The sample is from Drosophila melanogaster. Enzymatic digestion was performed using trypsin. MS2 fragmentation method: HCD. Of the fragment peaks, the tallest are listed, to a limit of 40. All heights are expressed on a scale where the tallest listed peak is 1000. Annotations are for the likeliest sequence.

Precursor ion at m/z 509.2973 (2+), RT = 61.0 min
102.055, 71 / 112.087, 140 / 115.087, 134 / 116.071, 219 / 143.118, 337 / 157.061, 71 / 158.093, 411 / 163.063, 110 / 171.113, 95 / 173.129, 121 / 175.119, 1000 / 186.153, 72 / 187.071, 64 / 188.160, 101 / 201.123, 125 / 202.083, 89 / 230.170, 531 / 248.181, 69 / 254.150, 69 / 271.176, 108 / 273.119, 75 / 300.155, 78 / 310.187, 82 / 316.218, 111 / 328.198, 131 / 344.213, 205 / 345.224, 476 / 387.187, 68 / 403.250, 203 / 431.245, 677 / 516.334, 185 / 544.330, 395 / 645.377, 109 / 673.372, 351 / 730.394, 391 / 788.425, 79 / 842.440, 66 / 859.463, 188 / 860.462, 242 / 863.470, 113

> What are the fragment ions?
{"y1": 175.119, "b2": 431.245, "whole tag": 230.170, "y3": 345.224, "y1-NH3": 158.093, "b3": 544.330, "b5": 730.394, "b4": 673.372, "int. GI-CO": 143.118, "b1": 344.213, "a2": 403.250, "a3": 516.334, "imm(R-NH3)": 112.087, "y3-NH3": 328.198, "int. SL": 201.123, "int. SL-CO": 173.129, "a1": 316.218, "a4": 645.377, "y2-NH3": 271.176, "int. GI": 171.113, "int. LEG": 300.155, "imm(E)": 102.055, "int. SLEG": 387.187, "int. EG": 187.071}

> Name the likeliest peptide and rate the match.
#1 [+229.1629]-NSLEGIR | almost certain, 99%

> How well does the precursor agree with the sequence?
The calculated value is m/z 509.2982, and the resulting error is -1.7 ppm.